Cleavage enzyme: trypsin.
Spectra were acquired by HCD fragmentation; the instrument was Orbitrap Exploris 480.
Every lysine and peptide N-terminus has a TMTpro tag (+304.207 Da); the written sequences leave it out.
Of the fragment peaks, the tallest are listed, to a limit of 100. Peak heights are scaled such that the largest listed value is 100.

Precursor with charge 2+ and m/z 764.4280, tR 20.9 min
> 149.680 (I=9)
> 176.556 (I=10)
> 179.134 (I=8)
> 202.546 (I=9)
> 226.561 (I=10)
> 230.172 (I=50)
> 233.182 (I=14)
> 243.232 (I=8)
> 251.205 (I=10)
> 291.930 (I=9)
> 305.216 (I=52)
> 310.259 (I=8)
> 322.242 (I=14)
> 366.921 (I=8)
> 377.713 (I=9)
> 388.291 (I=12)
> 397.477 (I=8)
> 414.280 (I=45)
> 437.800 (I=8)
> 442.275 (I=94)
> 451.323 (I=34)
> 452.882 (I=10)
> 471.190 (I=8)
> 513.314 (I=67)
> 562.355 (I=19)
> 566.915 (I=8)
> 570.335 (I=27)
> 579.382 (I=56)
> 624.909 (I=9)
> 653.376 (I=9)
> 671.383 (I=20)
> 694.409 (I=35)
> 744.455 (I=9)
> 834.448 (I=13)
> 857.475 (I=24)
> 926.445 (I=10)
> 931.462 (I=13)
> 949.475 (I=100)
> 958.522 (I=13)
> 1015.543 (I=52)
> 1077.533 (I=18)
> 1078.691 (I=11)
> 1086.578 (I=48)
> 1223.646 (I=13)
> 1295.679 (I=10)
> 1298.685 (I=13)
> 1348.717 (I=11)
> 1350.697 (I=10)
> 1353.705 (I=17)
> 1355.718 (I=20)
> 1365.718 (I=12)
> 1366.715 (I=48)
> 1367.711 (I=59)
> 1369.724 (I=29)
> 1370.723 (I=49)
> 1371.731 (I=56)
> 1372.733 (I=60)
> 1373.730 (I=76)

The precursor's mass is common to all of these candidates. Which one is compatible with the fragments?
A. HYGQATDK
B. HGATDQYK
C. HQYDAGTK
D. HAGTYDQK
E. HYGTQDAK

D; HAGTYDQK.

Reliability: confident, 99%
Ion assignments:
949.475	b6
442.275	b1
513.314	b2
579.382	y2
1015.543	y6
305.216	whole tag
1086.578	y7
414.280	a1
694.409	y3
451.323	y1
570.335	b3
857.475	y4
671.383	b4
562.355	y2-NH3
1077.533	b7
931.462	b6-H2O
958.522	y5
834.448	b5
653.376	b4-H2O